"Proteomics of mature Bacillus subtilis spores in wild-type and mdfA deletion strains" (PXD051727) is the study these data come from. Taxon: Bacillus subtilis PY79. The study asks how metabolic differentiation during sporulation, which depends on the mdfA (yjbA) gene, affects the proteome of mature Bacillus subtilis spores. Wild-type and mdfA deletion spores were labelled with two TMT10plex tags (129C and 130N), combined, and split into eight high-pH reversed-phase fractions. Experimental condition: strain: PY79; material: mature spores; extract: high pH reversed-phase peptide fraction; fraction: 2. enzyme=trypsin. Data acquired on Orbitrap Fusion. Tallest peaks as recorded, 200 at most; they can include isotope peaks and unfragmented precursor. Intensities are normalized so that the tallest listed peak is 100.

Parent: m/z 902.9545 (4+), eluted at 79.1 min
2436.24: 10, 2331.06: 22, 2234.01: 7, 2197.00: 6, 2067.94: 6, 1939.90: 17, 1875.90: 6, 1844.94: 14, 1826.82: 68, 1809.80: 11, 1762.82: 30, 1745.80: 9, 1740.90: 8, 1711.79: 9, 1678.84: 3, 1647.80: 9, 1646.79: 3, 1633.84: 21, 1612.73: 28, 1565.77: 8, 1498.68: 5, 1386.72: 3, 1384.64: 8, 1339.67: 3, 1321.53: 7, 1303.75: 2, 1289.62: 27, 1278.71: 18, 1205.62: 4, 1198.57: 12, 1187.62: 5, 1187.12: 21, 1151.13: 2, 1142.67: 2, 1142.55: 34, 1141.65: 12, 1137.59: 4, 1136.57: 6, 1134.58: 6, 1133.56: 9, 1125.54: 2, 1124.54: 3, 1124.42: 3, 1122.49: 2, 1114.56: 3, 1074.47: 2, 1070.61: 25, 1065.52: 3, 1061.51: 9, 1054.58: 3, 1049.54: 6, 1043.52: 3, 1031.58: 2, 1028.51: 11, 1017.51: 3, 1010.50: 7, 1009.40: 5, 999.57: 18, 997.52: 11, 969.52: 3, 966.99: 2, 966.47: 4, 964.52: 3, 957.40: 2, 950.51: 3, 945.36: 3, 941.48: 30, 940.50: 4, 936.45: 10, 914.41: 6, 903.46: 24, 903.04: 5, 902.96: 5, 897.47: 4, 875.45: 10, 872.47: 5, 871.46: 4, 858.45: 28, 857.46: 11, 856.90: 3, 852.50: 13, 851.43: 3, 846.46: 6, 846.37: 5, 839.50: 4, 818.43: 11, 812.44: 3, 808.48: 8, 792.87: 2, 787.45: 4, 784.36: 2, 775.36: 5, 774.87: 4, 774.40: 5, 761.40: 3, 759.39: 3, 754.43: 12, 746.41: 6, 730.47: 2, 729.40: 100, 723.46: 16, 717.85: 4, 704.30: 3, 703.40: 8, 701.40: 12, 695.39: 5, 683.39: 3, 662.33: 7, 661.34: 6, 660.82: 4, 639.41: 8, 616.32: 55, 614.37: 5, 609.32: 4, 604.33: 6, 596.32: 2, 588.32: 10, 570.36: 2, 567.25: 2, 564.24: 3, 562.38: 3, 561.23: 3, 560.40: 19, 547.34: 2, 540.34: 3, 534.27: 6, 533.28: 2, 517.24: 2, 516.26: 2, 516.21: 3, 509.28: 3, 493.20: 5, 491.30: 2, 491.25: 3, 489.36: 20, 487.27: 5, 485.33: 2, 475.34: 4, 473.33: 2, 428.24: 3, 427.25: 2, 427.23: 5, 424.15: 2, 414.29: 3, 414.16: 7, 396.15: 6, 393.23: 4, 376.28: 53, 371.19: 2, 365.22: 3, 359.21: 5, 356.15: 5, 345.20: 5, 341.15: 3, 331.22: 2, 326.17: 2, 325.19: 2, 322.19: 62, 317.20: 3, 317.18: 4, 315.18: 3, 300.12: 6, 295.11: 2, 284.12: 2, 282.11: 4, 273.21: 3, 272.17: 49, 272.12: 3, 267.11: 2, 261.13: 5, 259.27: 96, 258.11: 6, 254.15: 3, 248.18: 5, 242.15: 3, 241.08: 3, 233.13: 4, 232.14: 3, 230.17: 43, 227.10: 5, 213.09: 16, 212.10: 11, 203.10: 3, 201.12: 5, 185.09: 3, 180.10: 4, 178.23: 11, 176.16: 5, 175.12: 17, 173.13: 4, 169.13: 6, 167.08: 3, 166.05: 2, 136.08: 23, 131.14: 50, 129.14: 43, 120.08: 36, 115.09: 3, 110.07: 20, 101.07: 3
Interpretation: [+229.1629]-EQELPDSNFSTVTSPNPEEHAAFEYAIK[+229.1629]
Reliability: 99%
Competing matches: -
Modified residues: a TMT 6/10/11-plex tag on the N-terminus and a TMT 6/10/11-plex tag on K28 | Formula: C155[13C]8H244N36[15N]2O54 | Error: +4.6 ppm | Matched intensity: 42% | Bonds covered: 19 of 27 | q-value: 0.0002 | Source protein: Phosphoglucomutase (pgcA, P18159) | Species: Bacillus subtilis | Neutral mass: 3607.789 Da
Ion assignments:
- 101.07: imm(Q)
- 110.07: imm(H)
- 120.08: imm(F)
- 129.14: tag reporter
- 131.14: tag reporter
- 136.08: imm(Y)
- 230.17: whole tag
- 282.11: internal PDS-H2O
- 300.12: internal PDS
- 326.17: internal LPD
- 331.22: a1
- 341.15: internal NPE
- 356.15: internal PEE
- 359.21: b1
- 371.19: internal QEL
- 376.28: y1
- 396.15: internal EEH
- 414.16: internal PDSN
- 487.27: b2
- 489.36: y2
- 493.20: internal PEEH
- 560.40: y3
- 561.23: internal PDSNF
- 564.24: internal PEEHA
- 567.25: internal PNPEE
- 588.32: a3
- 616.32: b3
- 701.40: a4
- 704.30: internal PNPEEH
- 723.46: y4
- 729.40: b4
- 852.50: y5
- 941.48: b6
- 999.57: y6
- 1010.50: b7-H2O
- 1028.51: b7
- 1070.61: y7
- 1114.56: a8
- 1124.54: b8-H2O
- 1125.54: b8-H2O isotope
- 1141.65: y8
- 1142.55: b8
- 1278.71: y9
- 1289.62: b9
- 1633.84: y12
- 1844.94: y14